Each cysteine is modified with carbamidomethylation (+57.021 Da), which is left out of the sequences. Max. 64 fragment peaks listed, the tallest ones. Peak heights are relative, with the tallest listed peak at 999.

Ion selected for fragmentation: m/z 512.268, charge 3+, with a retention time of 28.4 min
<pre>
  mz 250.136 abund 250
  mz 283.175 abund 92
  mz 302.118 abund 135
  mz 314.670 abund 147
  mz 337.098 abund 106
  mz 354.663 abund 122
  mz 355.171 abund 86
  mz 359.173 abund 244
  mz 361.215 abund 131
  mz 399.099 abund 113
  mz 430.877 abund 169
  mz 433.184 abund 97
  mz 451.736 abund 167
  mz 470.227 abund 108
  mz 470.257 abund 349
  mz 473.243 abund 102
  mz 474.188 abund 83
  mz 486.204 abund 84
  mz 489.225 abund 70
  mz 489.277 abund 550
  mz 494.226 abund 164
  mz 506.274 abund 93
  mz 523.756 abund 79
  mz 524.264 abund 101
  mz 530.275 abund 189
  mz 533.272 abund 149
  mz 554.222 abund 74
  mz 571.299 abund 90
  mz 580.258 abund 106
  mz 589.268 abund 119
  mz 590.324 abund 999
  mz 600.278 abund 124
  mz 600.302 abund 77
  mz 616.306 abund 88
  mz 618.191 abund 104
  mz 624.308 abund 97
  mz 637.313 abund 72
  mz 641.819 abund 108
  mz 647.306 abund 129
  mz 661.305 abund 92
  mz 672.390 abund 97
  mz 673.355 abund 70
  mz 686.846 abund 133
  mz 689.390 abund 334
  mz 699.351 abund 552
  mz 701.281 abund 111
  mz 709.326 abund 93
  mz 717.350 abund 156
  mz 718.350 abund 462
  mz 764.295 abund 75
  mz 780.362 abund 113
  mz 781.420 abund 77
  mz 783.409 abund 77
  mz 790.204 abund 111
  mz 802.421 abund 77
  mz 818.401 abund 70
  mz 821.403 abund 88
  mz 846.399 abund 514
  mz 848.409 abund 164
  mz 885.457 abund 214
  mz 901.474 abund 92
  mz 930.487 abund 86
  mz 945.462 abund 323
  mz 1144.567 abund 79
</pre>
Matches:
1. KPFNETEVTQSVR, probability 99%
Molecular formula: C66H107N19O23 | Calculated monoisotopic mass: 1533.7787 Da | Matched intensity: 43% | Bonds covered: 6 of 12 | Cleavage: one end was not made by the enzyme
Fragment annotation: y3 361.215 | y4 489.277 | y5 590.324 | y6 689.390 | b5 616.306 | b6 717.350 | b6^2+ 359.173 | b7 846.399 | b8 945.462 | b8^2+ 473.243 | b9^2+ 523.756 | y8-18 901.474 | y8-17^2+ 451.736 | y10-18 1144.567 | b6-18 699.351 | a7 818.401

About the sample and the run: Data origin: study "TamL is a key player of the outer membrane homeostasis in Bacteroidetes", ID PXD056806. The origin of the sample is Flavobacterium johnsoniae. Proteins were digested with trypsin. The experiment used timsTOF Pro as its mass spectrometer.